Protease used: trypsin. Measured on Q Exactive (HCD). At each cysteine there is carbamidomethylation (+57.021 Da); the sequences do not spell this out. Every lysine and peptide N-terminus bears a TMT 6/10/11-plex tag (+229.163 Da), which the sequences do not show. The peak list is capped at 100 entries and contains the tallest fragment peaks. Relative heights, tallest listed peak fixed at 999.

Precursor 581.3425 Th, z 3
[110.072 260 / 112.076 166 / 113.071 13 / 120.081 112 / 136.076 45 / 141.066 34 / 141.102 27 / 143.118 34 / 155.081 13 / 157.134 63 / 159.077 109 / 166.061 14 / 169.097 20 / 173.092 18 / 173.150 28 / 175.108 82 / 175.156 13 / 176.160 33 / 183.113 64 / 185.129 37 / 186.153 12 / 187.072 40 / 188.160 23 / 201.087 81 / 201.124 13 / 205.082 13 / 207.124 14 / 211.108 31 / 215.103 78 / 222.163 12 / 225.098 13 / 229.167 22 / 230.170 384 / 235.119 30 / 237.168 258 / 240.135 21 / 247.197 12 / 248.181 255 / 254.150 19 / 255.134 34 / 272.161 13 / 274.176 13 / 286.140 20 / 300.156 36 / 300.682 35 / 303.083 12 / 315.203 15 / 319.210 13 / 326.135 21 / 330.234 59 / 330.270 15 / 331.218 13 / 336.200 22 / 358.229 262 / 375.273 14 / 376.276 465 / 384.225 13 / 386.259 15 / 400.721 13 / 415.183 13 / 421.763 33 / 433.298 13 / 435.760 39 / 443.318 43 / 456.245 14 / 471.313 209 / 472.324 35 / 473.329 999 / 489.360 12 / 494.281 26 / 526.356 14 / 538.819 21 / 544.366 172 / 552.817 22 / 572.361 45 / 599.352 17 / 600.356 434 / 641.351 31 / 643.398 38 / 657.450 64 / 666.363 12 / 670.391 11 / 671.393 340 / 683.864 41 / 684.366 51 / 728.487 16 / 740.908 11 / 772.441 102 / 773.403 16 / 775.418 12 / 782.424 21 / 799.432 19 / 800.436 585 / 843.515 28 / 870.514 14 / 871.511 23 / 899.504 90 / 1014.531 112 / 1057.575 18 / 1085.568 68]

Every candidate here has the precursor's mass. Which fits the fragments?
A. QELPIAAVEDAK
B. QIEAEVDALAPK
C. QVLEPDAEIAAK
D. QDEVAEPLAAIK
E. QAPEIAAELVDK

Chosen: B (QIEAEVDALAPK).

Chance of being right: 99%
Peak labels: 141.102 internal AP-CO, 157.134 internal AL-CO, 159.077 internal DA-CO, 169.097 internal AP, 173.092 internal EA-CO, 185.129 internal AL, 187.072 internal DA, 201.087 internal EA, 215.103 internal VD, 230.170 tag ion, 237.168 y2++, 286.140 internal VDA, 300.156 internal AEV, 330.234 a1, 358.229 b1, 376.276 y1, 415.183 internal AEVD, 443.318 a2, 471.313 b2, 473.329 y2, 526.356 y3-H2O, 544.366 y3, 572.361 a3, 600.356 b3, 643.398 a4, 657.450 y4, 671.393 b4, 728.487 y5, 772.441 a5, 782.424 b5-H2O, 800.436 b5, 843.515 y6, 871.511 prec++, 899.504 b6, 1014.531 b7, 1057.575 a8, 1085.568 b8